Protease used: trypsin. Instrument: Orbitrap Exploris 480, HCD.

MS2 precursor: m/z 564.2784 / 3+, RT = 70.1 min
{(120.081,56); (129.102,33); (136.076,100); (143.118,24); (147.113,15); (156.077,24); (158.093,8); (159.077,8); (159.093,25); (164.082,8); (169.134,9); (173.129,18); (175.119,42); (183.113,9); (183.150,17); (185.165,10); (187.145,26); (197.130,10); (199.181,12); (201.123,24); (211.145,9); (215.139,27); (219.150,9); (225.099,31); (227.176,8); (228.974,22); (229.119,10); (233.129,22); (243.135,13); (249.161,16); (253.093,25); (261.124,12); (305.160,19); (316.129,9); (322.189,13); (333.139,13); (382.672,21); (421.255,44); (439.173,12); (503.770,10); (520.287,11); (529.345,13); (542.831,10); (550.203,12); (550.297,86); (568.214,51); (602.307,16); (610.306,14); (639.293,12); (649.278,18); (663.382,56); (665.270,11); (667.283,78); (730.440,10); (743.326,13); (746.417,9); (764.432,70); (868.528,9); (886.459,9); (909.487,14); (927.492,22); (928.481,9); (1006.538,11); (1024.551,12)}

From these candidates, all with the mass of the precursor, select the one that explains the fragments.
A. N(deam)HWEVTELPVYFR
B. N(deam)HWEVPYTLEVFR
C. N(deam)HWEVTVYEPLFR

B, peptide N(deam)HWEVPYTLEVFR.

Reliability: 98%
Peak assignments: 120.081 imm. F; 136.076 imm. Y; 158.093 y1-NH3; 159.093 imm. W; 169.134 internal VP-CO; 175.119 y1; 187.145 internal TL-CO; 197.130 internal VP; 201.123 internal EV-CO; 215.139 internal TL; 225.099 a2; 229.119 internal EV; 233.129 internal PY-CO; 243.135 internal LE; 253.093 b2; 261.124 internal PY; 305.160 y2-NH3; 316.129 internal WE; 322.189 y2; 382.672 b6 2+; 421.255 y3; 439.173 b3; 503.770 y8-H2O 2+; 550.203 b4-H2O; 550.297 y4; 568.214 b4; 649.278 b5-H2O; 663.382 y5; 667.283 b5; 746.417 y6-H2O; 764.432 y6; 909.487 y7-H2O; 927.492 y7; 1006.538 y8-H2O; 1024.551 y8